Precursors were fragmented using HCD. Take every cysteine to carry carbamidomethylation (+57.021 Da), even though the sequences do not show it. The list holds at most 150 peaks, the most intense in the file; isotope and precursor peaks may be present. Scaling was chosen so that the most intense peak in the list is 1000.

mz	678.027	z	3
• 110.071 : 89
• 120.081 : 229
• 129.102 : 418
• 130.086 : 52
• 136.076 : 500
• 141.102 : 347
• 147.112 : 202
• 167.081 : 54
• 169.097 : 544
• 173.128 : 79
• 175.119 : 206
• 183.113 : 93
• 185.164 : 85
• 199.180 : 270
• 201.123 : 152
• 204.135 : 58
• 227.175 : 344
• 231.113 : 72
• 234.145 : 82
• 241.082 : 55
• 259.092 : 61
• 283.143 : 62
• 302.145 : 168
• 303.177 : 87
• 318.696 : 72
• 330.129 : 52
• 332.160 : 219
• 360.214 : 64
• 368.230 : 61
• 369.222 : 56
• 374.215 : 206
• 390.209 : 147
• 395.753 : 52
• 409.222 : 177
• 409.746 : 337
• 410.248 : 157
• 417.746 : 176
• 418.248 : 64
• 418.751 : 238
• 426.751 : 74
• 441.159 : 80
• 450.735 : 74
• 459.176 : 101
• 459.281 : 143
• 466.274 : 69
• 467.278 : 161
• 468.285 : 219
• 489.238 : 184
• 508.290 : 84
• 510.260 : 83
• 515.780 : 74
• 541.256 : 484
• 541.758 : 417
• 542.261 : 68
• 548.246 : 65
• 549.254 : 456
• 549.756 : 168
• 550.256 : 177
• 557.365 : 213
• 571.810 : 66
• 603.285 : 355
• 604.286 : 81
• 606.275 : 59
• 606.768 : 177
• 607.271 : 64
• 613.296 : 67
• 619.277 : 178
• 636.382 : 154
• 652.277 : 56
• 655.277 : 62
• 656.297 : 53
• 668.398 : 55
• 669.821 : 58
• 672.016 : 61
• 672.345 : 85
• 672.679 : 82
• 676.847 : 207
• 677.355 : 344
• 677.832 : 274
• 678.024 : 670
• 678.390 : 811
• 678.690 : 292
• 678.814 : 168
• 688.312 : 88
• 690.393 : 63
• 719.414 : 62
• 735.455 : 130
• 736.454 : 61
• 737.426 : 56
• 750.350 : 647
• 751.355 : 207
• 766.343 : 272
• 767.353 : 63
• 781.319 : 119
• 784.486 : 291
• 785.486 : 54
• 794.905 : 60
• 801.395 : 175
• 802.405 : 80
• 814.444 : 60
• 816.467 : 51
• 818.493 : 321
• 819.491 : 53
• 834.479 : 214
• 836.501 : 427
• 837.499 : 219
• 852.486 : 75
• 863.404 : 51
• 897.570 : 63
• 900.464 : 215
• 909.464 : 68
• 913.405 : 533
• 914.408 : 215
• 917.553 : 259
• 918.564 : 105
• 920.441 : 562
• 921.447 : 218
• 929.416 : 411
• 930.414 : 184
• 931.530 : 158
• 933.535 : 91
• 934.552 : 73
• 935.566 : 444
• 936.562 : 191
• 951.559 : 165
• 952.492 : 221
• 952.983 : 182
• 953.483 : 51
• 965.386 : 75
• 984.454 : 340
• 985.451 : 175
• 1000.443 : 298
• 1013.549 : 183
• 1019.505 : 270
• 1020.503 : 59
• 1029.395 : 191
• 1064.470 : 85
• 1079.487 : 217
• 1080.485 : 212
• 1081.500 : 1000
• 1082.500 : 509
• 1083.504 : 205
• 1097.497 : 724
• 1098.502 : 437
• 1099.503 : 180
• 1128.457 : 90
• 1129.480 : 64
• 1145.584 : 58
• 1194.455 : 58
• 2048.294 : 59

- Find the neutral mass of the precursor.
  The m/z less the proton mass (1.00728), all multiplied by 3, is 2031.059 Da.

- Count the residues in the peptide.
  Peptide length = 18 residues.

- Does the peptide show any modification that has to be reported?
  No reportable modification.

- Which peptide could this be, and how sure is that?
  * KVHSAVITVPAYFNDSQR, fairly confident
* KVHSAIVTVPAYFNDSQR, doubtful

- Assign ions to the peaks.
  imm. H 110.07; imm. F 120.08; imm. Y 136.08; y1 175.12; y2 303.18; PAY internal 332.16; b7++ 368.23; y3 390.21; b8-H2O++ 409.75; b8-H2O++ 13C 410.25; b8++ 418.75; b9-H2O++ 459.28; b9++ 468.29; b10-NH3++ 508.29; y9++ 549.25; y9++ 13C 549.76; y9++ 13C2 550.26; y5 619.28; parent-H2O+++ 672.02; parent-NH3+++ 672.35; parent-NH3+++ 13C 672.68; parent+++ 678.02; b7 735.46; b7 13C 736.45; y6 766.34; y6 13C 767.35; b8-H2O 818.49; b8-H2O 13C 819.49; b8 836.50; b8 13C 837.50; b9-H2O 917.55; b9-H2O 13C 918.56; y7 929.42; y7 13C 930.41; b9 935.57; b9 13C 936.56; y17++ 952.49; y8 1000.44; y9-H2O 1079.49; y9-H2O 13C 1080.49; y9 1097.50; y9 13C 1098.50; y9 13C2 1099.50

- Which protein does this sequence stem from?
  Heat shock-related 70 kDa protein 2 (HSPA2, P54652), residues 139 to 156.

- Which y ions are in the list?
  y1, y2, y3, y5, y6, y7, y8, y9 and y17.

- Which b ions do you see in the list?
  b7, b8 and b9.